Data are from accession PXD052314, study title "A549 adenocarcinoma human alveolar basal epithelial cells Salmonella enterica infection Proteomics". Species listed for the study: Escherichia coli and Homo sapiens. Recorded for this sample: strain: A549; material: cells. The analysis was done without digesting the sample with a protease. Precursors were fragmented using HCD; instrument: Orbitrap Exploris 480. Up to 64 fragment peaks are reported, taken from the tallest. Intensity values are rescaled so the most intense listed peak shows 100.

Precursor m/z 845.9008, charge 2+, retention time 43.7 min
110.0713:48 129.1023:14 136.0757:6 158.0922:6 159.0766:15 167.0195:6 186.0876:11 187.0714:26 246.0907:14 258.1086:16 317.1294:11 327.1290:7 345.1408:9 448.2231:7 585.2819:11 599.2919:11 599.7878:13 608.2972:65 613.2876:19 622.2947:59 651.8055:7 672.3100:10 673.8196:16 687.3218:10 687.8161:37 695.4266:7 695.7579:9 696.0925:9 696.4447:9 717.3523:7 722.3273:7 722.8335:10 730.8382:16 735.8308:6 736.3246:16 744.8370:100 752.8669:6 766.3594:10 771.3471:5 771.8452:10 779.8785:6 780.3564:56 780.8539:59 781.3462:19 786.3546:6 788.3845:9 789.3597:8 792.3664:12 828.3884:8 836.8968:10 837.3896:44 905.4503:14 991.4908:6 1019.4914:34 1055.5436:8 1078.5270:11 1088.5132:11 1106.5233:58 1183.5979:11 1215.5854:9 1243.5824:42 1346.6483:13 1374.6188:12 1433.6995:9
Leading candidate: DAASYQRLNSHMNAL (99%)
Formula: C70H111N23O24S
Mass error: -1.3 ppm
Intensity explained: 77%
Protein's organism: Homo sapiens
Neutral mass: 1689.787 Da
Matched peaks: 110.07 is imm(H), 136.08 is imm(Y), 158.09 is internal NA-CO, 159.08 is a2, 186.09 is internal NA, 187.07 is b2, 246.09 is internal MN, 258.11 is b3, 317.13 is internal MNA, 327.13 is b4-H2O, 345.14 is b4, 448.22 is y4, 585.28 is y5, 613.29 is b11-H2O++, 622.29 is b11++, 672.31 is y6, 687.82 is b12++, 717.35 is y12++, 735.83 is b13-H2O++, 736.32 is b13-NH3++, 744.84 is b13++, 752.87 is y13++, 771.35 is b14-H2O++, 771.85 is b14-NH3++, 779.88 is y14-NH3++, 780.36 is b14++, 780.85 is b14++ isotope, 786.35 is y7, 788.38 is y14++, 792.37 is b7, 836.90 is p-H2O++, 837.39 is p-NH3++, 905.45 is b8, 991.49 is a9, 1019.49 is b9, 1055.54 is y9, 1078.53 is a10, 1088.51 is b10-H2O, 1106.52 is b10, 1183.60 is y10, 1215.59 is a11, 1243.58 is b11, 1374.62 is b12, 1433.70 is y12